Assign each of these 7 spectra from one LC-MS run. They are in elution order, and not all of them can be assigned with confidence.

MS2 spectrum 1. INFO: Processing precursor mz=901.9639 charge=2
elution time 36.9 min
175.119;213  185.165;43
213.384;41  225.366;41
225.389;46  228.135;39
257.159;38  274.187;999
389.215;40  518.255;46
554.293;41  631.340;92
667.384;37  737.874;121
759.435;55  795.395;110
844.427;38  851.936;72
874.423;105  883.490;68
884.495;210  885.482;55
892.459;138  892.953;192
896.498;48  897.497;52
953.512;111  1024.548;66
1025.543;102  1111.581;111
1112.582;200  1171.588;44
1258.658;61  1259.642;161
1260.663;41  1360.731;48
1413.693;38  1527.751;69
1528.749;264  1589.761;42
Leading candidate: VLDN[Deamidated]TFSAGHKIEDVR selected as M+1
Est. probability: 90%
Alternative assignments: none in contention
Modified residues: deamidation on N4
Peak annotations:
175.119;213 [y1]  185.165;43 [a2]
213.384;41 [?]  225.366;41 [?]
225.389;46 [?]  228.135;39 [?]
257.159;38 [y2-NH3]  274.187;999 [y2]
389.215;40 [y3]  518.255;46 [y4]
554.293;41 [?]  631.340;92 [y5]
667.384;37 [?]  737.874;121 [y13^2]
759.435;55 [y6]  795.395;110 [y14^2]
844.427;38 [?]  851.936;72 [y15^2]
874.423;105 [?]  883.490;68 [?]
884.495;210 [?]  885.482;55 [?]
892.459;138 [p-H2O^2]  892.953;192 [p-NH3^2]
896.498;48 [y7]  897.497;52 [y7+i]
953.512;111 [y8]  1024.548;66 [y9]
1025.543;102 [y9+i]  1111.581;111 [y10]
1112.582;200 [y10+i]  1171.588;44 [b11]
1258.658;61 [y11]  1259.642;161 [?]
1260.663;41 [?]  1360.731;48 [?]
1413.693;38 [b13]  1527.751;69 [?]
1528.749;264 [b14]  1589.761;42 [y14]

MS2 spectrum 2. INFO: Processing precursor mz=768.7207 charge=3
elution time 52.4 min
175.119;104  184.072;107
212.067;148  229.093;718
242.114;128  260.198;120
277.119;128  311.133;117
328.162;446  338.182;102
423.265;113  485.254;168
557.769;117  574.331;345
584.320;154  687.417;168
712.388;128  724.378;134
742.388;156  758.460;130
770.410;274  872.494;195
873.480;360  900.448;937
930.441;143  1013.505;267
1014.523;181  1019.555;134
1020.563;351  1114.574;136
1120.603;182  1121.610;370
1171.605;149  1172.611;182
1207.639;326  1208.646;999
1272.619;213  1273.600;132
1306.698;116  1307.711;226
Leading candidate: VTHFVSAMGTTGTIMGTSTYLK selected as M+1
Est. probability: 99%
Alternative assignments: none in contention
Modified residues: none
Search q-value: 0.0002
From protein: Cysteine synthase (CJ263_19220, A0A223VA70)
Residues: 167-188
Peak annotations:
175.119;104 [?]  184.072;107 [?]
212.067;148 [?]  229.093;718 [?]
242.114;128 [?]  260.198;120 [y2]
277.119;128 [?]  311.133;117 [?]
328.162;446 [?]  338.182;102 [b3]
423.265;113 [y3]  485.254;168 [b4]
557.769;117 [b11-H2O^2]  574.331;345 [?]
584.320;154 [b5]  687.417;168 [?]
712.388;128 [y6]  724.378;134 [b7-H2O]
742.388;156 [b7]  758.460;130 [?]
770.410;274 [?]  872.494;195 [?]
873.480;360 [?]  900.448;937 [y8]
930.441;143 [b9]  1013.505;267 [?]
1014.523;181 [?]  1019.555;134 [?]
1020.563;351 [?]  1114.574;136 [y10]
1120.603;182 [?]  1121.610;370 [?]
1171.605;149 [y11]  1172.611;182 [y11+i]
1207.639;326 [?]  1208.646;999 [?]
1272.619;213 [b13-H2O]  1273.600;132 [?]
1306.698;116 [?]  1307.711;226 [?]

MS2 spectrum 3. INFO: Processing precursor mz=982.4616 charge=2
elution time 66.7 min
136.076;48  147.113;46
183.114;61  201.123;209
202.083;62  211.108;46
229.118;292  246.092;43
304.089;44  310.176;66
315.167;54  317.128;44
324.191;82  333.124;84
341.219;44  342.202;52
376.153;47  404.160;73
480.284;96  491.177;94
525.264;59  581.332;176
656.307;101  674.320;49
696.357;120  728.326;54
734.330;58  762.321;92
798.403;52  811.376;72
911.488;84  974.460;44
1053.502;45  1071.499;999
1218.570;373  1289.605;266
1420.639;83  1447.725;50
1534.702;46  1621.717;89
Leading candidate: EVISNMAFPYDDTGLYK selected as M+1
Est. probability: 99%
Alternative assignments: none in contention
Modified residues: none
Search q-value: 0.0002
Peak annotations:
136.076;48 [Imm-Y]  147.113;46 [y1]
183.114;61 [?]  201.123;209 [a2]
202.083;62 [internal SN]  211.108;46 [b2-H2O]
229.118;292 [b2]  246.092;43 [internal NM]
304.089;44 [?]  310.176;66 [y2]
315.167;54 [internal ISN]  317.128;44 [internal NMA]
324.191;82 [b3-H2O]  333.124;84 [internal SNM]
341.219;44 [?]  342.202;52 [b3]
376.153;47 [internal PYD]  404.160;73 [internal SNMA]
480.284;96 [y4]  491.177;94 [internal PYDD]
525.264;59 [b5-H2O]  581.332;176 [y5]
656.307;101 [b6-H2O]  674.320;49 [b6]
696.357;120 [y6]  728.326;54 [b7-NH3]
734.330;58 [?]  762.321;92 [?]
798.403;52 [?]  811.376;72 [y7]
911.488;84 [?]  974.460;44 [y8]
1053.502;45 [y9-H2O]  1071.499;999 [y9]
1218.570;373 [y10]  1289.605;266 [y11]
1420.639;83 [y12]  1447.725;50 [?]
1534.702;46 [y13]  1621.717;89 [y14]

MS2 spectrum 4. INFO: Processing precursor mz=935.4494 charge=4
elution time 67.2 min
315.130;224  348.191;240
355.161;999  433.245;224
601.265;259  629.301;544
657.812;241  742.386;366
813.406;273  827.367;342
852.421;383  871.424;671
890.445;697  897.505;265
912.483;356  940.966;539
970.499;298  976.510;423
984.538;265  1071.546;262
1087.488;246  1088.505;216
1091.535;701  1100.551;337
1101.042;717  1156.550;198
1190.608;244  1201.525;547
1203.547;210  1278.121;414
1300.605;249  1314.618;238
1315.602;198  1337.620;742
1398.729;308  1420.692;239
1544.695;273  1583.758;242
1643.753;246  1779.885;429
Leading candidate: GEQIDHFPYNIEAENVTPVYTEVN[Deamidated]GWKEDLTK selected as M+2
Est. probability: 90%
Alternative assignments: none in contention
Modified residues: deamidation on N24
Peak annotations:
315.130;224 [b3]  348.191;240 [?]
355.161;999 [?]  433.245;224 [?]
601.265;259 [b10^2]  629.301;544 [?]
657.812;241 [b11^2]  742.386;366 [?]
813.406;273 [?]  827.367;342 [b7]
852.421;383 [?]  871.424;671 [?]
890.445;697 [y15^2]  897.505;265 [?]
912.483;356 [?]  940.966;539 [y16^2]
970.499;298 [?]  976.510;423 [y8]
984.538;265 [?]  1071.546;262 [?]
1087.488;246 [b9]  1088.505;216 [?]
1091.535;701 [y9]  1100.551;337 [?]
1101.042;717 [?]  1156.550;198 [?]
1190.608;244 [y10]  1201.525;547 [b10]
1203.547;210 [?]  1278.121;414 [?]
1300.605;249 [?]  1314.618;238 [b11]
1315.602;198 [?]  1337.620;742 [?]
1398.729;308 [?]  1420.692;239 [y12]
1544.695;273 [?]  1583.758;242 [y13]
1643.753;246 [b14]  1779.885;429 [y15]

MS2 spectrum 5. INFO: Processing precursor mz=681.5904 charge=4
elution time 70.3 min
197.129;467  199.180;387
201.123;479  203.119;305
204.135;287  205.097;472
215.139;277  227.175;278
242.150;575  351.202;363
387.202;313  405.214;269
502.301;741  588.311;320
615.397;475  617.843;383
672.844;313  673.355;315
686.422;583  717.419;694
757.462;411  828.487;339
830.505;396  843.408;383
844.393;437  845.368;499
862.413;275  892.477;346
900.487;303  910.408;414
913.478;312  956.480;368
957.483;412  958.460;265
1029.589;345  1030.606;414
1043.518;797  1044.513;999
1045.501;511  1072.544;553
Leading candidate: VMHIANEDLSTFN[Deamidated]ASTYAAALGQAVK
Est. probability: 40%
Alternative assignments: VMHIANEDLSTFNASTYAAALGQAVK selected as M+1 [20%]; none of these [40%]
Peak annotations, assuming the first:
197.129;467 [?]  199.180;387 [?]
201.123;479 [?]  203.119;305 [a2]
204.135;287 [?]  205.097;472 [?]
215.139;277 [?]  227.175;278 [?]
242.150;575 [?]  351.202;363 [?]
387.202;313 [?]  405.214;269 [?]
502.301;741 [y5]  588.311;320 [?]
615.397;475 [?]  617.843;383 [?]
672.844;313 [?]  673.355;315 [?]
686.422;583 [y7]  717.419;694 [?]
757.462;411 [y8]  828.487;339 [y9]
830.505;396 [?]  843.408;383 [?]
844.393;437 [?]  845.368;499 [?]
862.413;275 [?]  892.477;346 [?]
900.487;303 [?]  910.408;414 [b8]
913.478;312 [?]  956.480;368 [y19-NH3^2]
957.483;412 [?]  958.460;265 [?]
1029.589;345 [?]  1030.606;414 [?]
1043.518;797 [?]  1044.513;999 [?]
1045.501;511 [?]  1072.544;553 [?]

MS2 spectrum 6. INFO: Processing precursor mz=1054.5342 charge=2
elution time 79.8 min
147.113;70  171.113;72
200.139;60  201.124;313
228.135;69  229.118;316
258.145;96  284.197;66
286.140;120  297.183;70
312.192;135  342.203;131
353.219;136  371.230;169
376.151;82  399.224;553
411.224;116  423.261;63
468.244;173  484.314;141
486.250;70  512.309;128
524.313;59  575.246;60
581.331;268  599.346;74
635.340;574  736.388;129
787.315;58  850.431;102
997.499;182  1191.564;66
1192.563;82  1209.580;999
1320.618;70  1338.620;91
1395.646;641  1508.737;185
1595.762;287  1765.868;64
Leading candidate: DIIGLSLGEPDFNTPDYIK selected as M+1
Est. probability: 99%
Alternative assignments: none in contention
Modified residues: none
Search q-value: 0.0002
Peak annotations:
147.113;70 [y1]  171.113;72 [internal IG]
200.139;60 [?]  201.124;313 [a2]
228.135;69 [?]  229.118;316 [b2]
258.145;96 [internal GLS]  284.197;66 [internal IIG]
286.140;120 [?]  297.183;70 [?]
312.192;135 [?]  342.203;131 [b3]
353.219;136 [?]  371.230;169 [a4]
376.151;82 [internal PDY]  399.224;553 [b4]
411.224;116 [?]  423.261;63 [y3]
468.244;173 [?]  484.314;141 [a5]
486.250;70 [?]  512.309;128 [b5]
524.313;59 [?]  575.246;60 [internal PDFNT]
581.331;268 [b6-H2O]  599.346;74 [b6]
635.340;574 [y5]  736.388;129 [y6]
787.315;58 [?]  850.431;102 [y7]
997.499;182 [y8]  1191.564;66 [y10-H2O]
1192.563;82 [y10-NH3]  1209.580;999 [y10]
1320.618;70 [y11-H2O]  1338.620;91 [y11]
1395.646;641 [y12]  1508.737;185 [y13]
1595.762;287 [y14]  1765.868;64 [y16]

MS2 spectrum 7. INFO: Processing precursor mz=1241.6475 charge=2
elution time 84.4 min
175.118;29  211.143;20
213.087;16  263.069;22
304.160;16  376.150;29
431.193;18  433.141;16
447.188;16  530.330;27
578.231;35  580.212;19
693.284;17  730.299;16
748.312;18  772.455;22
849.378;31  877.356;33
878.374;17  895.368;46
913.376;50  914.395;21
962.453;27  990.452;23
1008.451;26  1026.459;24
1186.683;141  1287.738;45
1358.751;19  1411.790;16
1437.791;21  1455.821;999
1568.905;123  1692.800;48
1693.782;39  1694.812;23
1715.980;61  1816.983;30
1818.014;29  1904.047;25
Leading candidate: MALDM[Oxidation]STFIPATPFGILELLER selected as M+1
Est. probability: 65%
Alternative assignments: M[Oxidation]ALDMSTFIPATPFGILELLER selected as M+1 [35%]
Peak annotations, assuming the first:
175.118;29 [y1]  211.143;20 [internal IP]
213.087;16 [?]  263.069;22 [internal DM[Oxidation]]
304.160;16 [y2]  376.150;29 [internal LDM[Oxidation]]
431.193;18 [b4]  433.141;16 [?]
447.188;16 [internal ALDM[Oxidation]]  530.330;27 [y4]
578.231;35 [b5]  580.212;19 [?]
693.284;17 [?]  730.299;16 [?]
748.312;18 [?]  772.455;22 [y6]
849.378;31 [b8-CH4SO]  877.356;33 [?]
878.374;17 [?]  895.368;46 [b8-H2O]
913.376;50 [b8]  914.395;21 [?]
962.453;27 [?]  990.452;23 [?]
1008.451;26 [b9-H2O]  1026.459;24 [b9]
1186.683;141 [y10]  1287.738;45 [y11]
1358.751;19 [y12]  1411.790;16 [?]
1437.791;21 [y13-H2O]  1455.821;999 [y13]
1568.905;123 [y14]  1692.800;48 [?]
1693.782;39 [?]  1694.812;23 [?]
1715.980;61 [y15]  1816.983;30 [?]
1818.014;29 [?]  1904.047;25 [y17]

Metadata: The sample comes from Maribacter sp. MAR_2009_72. The sample: strain: MAR_2009_72 (DSM 29384); material: cells; medium: HaHa_100V with 0.3 g/L casamino acids; treatment: galactose; dose: 2 g/L; time: harvest at OD600 0.25. The sample was digested using trypsin. Instrument: Q Exactive HF (fragmentation by HCD).